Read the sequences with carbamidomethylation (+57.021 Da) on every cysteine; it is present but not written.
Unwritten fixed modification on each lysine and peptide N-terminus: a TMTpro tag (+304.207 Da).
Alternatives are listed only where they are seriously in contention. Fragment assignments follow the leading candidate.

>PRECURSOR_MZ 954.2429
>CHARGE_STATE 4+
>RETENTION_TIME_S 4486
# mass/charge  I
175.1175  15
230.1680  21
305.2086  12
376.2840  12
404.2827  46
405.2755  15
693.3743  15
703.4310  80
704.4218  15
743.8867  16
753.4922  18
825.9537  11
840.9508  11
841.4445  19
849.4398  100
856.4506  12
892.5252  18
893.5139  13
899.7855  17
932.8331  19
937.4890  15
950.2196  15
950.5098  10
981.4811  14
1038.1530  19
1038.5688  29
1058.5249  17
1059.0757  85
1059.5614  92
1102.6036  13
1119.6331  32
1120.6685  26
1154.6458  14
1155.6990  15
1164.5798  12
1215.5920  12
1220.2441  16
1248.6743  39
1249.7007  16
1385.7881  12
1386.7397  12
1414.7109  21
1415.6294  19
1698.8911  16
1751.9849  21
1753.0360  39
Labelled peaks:
m/z 175.1175: y1+ +R
m/z 892.5252: y7+
m/z 1119.6331: y9+ +NL
m/z 1248.6743: y10+ +E
m/z 693.3743: y11++ +H
m/z 743.8867: y12++ +T
m/z 849.4398: y14++ +PN
m/z 404.2827: b1+ +V
m/z 703.4310: b4+ +LAD
m/z 825.9537: b10++
m/z 1059.0757: b14++
m/z 1164.5798: b16++ +PN
m/z 1102.6036: y9-NH3+
m/z 840.9508: y14-NH3++
m/z 376.2840: a1+
Putative IDs: {"VLADPSDDTKGFFDPNTHENLTYVQLLR": 0.90}
Mods: only the fixed ones
Molecular formula: C159[13C]14H267N39[15N]4O53
Mass error: -11.7 ppm
Explained intensity: 45%
Bond coverage: 10 of 27
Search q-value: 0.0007
Taxon: Homo sapiens
Measured neutral mass: 3812.942 Da
Residues the ladder does not order: L2-D4, P5-K10, G11-D14, P15-N16, N20-L21, T22-L27

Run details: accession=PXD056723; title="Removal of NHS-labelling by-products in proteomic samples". Species listed for the study: Homo sapiens and Bos taurus. Conditions of this sample: strain: Expi293; material: cell line tryptic peptides; treatment: Tris quench. The sample was digested using trypsin. Recorded with HCD fragmentation (instrument: Orbitrap Ascend).